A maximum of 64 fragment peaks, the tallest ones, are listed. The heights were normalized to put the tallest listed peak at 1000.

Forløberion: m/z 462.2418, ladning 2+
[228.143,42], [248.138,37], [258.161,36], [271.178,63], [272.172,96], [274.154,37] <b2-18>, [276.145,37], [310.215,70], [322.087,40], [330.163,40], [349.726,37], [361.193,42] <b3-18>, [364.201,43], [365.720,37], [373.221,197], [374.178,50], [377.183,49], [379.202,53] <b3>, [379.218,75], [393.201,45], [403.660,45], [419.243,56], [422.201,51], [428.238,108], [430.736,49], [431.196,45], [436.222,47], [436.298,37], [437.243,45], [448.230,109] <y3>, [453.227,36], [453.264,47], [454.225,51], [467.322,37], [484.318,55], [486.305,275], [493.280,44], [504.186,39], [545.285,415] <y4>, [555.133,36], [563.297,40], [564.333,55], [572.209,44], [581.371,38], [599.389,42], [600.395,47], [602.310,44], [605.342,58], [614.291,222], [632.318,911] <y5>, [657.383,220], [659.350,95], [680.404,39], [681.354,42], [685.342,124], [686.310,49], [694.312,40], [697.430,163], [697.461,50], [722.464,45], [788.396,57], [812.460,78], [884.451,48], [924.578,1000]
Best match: YKSPLC[Carbamidomethyl]R, 0.75
Neutral mass: 922.469 Da

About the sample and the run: Sample organism: Caulobacter vibrioides NA1000. The proteins underwent trypsin digestion. Run on timsTOF Pro.